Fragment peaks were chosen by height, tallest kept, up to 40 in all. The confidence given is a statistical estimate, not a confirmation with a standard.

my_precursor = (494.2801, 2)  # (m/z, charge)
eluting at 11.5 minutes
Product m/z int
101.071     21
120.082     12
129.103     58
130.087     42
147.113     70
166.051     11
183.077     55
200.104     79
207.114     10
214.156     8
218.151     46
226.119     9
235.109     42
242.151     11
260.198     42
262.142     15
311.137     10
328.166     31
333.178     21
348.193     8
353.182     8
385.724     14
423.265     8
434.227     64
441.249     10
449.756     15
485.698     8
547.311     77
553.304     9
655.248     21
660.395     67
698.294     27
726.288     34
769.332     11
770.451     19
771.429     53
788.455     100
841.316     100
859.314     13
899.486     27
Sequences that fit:
#1 AQQIITDAK	very strong, 99%
Elemental formula: C42H74N12O15
Mass error: +6.1 ppm
Explained intensity: 70%
Protein: Peptidoglycan-associated lipoprotein (pal, Q726K3)
Species: Nitratidesulfovibrio vulgaris
Observed mass: 986.546 Da
Order not shown by the fragments: A1-Q2
What each peak is:
101.071	immonium Q
129.103	y1-H2O
130.087	y1-NH3
147.113	y1
183.077	b2-NH3
200.104	b2
214.156	QI-CO internal
218.151	y2
242.151	QI internal
311.137	b3-NH3
328.166	b3
333.178	y3
385.724	y7-H2O++
434.227	y4
441.249	b4
449.756	y8-H2O++
547.311	y5
660.395	y6
770.451	y7-H2O
771.429	y7-NH3
788.455	y7
899.486	y8-NH3

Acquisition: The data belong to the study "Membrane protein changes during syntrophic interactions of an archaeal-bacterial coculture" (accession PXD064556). Species in the dataset: Nitratidesulfovibrio vulgaris str. Hildenborough and Methanococcus maripaludis S2. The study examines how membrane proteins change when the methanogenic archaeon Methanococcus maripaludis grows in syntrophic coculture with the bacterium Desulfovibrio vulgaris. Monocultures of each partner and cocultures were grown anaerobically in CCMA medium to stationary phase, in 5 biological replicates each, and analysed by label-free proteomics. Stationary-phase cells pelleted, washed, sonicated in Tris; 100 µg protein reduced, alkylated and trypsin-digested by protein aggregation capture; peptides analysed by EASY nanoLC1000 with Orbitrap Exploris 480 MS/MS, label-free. Sample conditions: material: whole cells; medium: CCMA medium, anaerobic, 37 °C; time: stationary phase. Enzyme used for proteolysis: trypsin. Instrument = Orbitrap Exploris 480; fragmentation = HCD.